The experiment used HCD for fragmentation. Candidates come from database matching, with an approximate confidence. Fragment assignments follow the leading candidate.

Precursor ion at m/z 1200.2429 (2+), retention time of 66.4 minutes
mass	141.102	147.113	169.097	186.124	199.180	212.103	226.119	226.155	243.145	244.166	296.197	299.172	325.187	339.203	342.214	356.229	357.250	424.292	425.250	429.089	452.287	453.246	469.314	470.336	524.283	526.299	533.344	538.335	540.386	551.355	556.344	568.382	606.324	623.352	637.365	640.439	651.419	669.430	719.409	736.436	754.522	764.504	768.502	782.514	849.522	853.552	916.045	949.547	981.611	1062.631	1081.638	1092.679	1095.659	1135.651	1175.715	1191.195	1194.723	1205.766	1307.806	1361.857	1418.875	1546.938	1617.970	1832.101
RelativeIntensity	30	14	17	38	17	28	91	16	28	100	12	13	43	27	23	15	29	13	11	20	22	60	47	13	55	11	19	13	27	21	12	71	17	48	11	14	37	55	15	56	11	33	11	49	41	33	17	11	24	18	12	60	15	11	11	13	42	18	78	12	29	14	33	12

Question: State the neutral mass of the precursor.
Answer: 2398.471 Da; that is (m/z − 1.00728) times 2.

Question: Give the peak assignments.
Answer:
mz,ion
147.113,y1
244.166,y2
357.250,y3
470.336,y4
640.439,y6
768.502,y7
1092.679,y10
1205.766,y11
1361.857,y13
1418.875,y14
1546.938,y15
1617.970,y16
1832.101,y18
469.314,b5
568.382,b6
669.430,b7
782.514,b8
853.552,b9
981.611,b10
1095.659,b12
1194.723,b13
1307.806,b14
916.045,b19++
226.155,y2-H2O
452.287,b5-NH3
551.355,b6-NH3
651.419,b7-H2O
764.504,b8-H2O
540.386,a6
754.522,a8
212.103,internal PN
299.172,internal QAV
325.187,internal LPN
453.246,internal PNIQ
524.283,internal PNIQA
623.352,internal PNIQAV

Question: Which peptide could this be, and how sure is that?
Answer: KLLGGVTIAQGGVLPNIQAVLLPK
Certainty: 99%